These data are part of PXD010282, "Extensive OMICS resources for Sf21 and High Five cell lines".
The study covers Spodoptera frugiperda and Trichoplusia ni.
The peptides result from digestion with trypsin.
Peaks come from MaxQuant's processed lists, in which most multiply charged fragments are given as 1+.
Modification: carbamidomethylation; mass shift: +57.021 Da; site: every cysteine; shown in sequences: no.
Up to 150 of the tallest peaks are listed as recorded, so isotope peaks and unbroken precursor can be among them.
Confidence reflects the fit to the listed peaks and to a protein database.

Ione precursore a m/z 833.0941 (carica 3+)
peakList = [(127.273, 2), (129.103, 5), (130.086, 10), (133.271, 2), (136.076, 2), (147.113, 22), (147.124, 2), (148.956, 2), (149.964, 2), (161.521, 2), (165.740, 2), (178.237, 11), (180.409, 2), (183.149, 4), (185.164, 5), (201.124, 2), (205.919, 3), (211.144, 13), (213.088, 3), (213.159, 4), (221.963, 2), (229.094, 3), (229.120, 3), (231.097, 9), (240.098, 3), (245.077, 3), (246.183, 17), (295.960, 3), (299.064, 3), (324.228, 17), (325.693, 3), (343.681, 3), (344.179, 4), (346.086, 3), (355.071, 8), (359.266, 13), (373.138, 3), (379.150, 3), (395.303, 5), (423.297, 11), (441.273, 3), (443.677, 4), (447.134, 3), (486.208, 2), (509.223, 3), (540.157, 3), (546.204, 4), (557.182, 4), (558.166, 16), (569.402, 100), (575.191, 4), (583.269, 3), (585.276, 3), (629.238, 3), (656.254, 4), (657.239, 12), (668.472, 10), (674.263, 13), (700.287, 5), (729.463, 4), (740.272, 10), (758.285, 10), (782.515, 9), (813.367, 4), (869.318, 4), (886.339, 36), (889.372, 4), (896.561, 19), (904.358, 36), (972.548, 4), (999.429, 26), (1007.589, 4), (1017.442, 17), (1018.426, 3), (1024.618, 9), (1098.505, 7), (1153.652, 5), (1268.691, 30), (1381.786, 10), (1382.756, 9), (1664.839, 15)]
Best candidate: QTDDDVTEIVIDEQNNVPLLVK
Est. probability: 0.99
Other possibilities: none close
Modified residues: none
Chemical formula: C107H177N27O41
Precursor mass error: +0.4 ppm
Share of listed intensity explained: 78%
Cleavages seen: 15 of 21
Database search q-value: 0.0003
Protein: Sodium-independent sulfate anion transporter-like (LOC113491917, A0A7E5V9G2)
Protein positions: 598-619
Observed mass: 2496.260 Da
Stretches of unproven order: Q1-D5, T7-E8, P18-L19
Marked peaks: y1-H2O (129.103), y1-NH3 (130.086), y1 (147.113), int PL-CO (183.149), int IV-CO (185.164), int VT (201.124), int PL (211.144), b2-NH3 (213.088), int IV (213.159), int NN (229.094), int ID (229.120), int TE (231.097), int DE (245.077), y2 (246.183), int PLL (324.228), int DDD (346.086), y3 (359.266), int DEQ (373.138), int VPLL (423.297), int IVID (441.273), int TDDD (447.134), b5-H2O (557.182), b5-NH3 (558.166), y5 (569.402), b5 (575.191), b6-H2O (656.254), b6-NH3 (657.239), y6 (668.472), b6 (674.263), b7-NH3 (758.285), y7 (782.515), b8-H2O (886.339), y8 (896.561), b8 (904.358), b9-H2O (999.429), y9-NH3 (1007.589), b9 (1017.442), y9 (1024.618), b10-H2O (1098.505), y10 (1153.652), y11 (1268.691), y12 (1381.786)